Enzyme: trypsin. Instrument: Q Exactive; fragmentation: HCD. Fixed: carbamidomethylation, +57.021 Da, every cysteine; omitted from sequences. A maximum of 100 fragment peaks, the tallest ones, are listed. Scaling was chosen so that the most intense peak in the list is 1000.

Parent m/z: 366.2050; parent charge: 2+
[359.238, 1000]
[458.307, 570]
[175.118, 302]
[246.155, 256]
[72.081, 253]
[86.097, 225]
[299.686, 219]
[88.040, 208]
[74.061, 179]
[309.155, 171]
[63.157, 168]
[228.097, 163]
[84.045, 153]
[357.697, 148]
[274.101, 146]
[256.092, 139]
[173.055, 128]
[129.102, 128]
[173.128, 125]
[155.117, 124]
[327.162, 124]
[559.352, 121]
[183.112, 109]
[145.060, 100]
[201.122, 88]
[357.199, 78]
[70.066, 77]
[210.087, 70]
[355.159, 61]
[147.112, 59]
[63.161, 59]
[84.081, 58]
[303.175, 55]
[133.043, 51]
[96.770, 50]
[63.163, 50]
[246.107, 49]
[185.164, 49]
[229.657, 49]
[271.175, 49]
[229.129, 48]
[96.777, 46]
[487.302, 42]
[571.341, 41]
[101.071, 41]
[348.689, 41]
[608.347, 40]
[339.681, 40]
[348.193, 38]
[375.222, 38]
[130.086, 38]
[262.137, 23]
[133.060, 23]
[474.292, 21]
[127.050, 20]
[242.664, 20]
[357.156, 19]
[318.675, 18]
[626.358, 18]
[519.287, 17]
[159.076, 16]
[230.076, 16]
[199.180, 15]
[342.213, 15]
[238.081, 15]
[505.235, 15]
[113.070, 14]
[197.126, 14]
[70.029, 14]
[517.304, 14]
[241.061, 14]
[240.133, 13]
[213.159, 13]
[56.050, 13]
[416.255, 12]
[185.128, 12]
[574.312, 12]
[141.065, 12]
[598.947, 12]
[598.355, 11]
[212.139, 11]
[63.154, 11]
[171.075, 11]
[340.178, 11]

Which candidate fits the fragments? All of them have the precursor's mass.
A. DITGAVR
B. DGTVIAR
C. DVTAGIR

B; DGTVIAR. Ion matches (b and y): 1 for A, 8 for B and 3 for C.

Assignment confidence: 0.90
Marked peaks:
* 72.081 = Imm-V
* 74.061 = Imm-T
* 86.097 = Imm-L/I
* 88.040 = a1
* 141.065 = GT-18 internal
* 145.060 = a2
* 159.076 = GT internal
* 173.055 = b2
* 173.128 = TV-28 internal
* 175.118 = y1
* 183.112 = TV-18 internal
* 185.128 = IA internal
* 185.164 = VI-28 internal
* 201.122 = TV internal
* 213.159 = VI internal
* 229.129 = y2-17
* 229.657 = y4(2+)
* 246.107 = a3
* 246.155 = y2
* 256.092 = b3-18
* 271.175 = y5-18(2+)
* 274.101 = b3
* 299.686 = y6-18(2+)
* 342.213 = y3-17
* 355.159 = b4-18
* 357.199 = precursor-18(2+)
* 359.238 = y3
* 458.307 = y4
* 559.352 = y5